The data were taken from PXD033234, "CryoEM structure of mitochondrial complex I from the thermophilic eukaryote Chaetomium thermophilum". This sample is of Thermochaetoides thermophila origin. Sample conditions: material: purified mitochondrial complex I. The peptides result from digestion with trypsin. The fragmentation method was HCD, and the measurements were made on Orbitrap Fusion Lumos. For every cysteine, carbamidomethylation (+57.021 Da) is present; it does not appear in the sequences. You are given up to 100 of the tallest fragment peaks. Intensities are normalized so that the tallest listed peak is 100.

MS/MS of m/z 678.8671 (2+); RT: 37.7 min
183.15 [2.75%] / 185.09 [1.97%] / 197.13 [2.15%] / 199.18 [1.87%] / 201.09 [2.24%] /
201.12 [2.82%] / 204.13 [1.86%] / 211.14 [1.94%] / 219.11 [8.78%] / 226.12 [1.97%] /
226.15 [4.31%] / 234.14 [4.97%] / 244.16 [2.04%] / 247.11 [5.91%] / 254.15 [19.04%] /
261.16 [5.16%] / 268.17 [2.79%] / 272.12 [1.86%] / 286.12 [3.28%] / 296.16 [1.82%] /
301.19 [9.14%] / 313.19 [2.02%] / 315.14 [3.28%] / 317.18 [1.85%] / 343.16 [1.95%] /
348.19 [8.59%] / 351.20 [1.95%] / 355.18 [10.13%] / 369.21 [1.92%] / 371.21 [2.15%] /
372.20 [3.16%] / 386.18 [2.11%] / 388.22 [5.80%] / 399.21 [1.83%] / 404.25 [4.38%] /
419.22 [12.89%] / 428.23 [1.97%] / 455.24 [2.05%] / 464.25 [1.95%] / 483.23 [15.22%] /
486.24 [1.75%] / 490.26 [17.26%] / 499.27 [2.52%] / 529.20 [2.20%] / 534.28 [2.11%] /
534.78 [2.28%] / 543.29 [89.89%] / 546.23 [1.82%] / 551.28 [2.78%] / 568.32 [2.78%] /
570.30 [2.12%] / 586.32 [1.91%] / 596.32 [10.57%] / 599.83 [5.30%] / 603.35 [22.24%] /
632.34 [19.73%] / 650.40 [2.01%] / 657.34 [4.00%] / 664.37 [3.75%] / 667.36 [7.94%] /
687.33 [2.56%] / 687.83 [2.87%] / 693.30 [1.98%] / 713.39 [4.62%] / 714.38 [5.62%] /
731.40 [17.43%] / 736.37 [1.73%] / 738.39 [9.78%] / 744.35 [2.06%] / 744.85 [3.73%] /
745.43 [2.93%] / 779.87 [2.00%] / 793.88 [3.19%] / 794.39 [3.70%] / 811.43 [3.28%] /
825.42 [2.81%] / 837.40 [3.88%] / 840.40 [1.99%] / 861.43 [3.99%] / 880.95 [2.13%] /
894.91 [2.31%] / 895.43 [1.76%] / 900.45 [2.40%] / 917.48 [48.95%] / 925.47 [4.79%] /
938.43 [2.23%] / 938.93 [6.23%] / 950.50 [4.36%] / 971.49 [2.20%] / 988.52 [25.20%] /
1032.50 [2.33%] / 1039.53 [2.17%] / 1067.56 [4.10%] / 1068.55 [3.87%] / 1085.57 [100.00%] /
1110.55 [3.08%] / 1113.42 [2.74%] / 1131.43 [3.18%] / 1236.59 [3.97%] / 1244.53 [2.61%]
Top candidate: ASIPAWQLAASNK 99%
Mods: none
Elemental formula: C61H97N17O18
Theoretical neutral mass: 1355.7197 Da
Intensity explained: 68%
Protein's organism: Chaetomium thermophilum
Measured neutral mass: 1355.720 Da
Residues whose order the peaks leave open: A1-S2, N12-K13
Peak identities:
ion	m/z
int. IP-CO	183.15
int. SI	201.12
int. IP	211.14
a3	244.16
b3-H2O	254.15
y2	261.16
int. QLA	313.19
int. WQ	315.14
y3	348.19
b4-H2O	351.20
int. PAW	355.18
b4	369.21
int. AWQ	386.18
y4	419.22
int. WQL	428.23
int. PAWQ	483.23
y5	490.26
int. AWQL	499.27
y10-H2O²⁺	534.28
y10-NH3²⁺	534.78
y10²⁺	543.29
y6-NH3	586.32
int. PAWQL	596.32
y11²⁺	599.83
y6	603.35
int. PAWQLA	667.36
y7-H2O	713.39
y7-NH3	714.38
y7	731.40
b7-H2O	736.37
y8-NH3	900.45
y8	917.48
y9-NH3	971.49
y9	988.52
y10-H2O	1067.56
y10-NH3	1068.55
y10	1085.57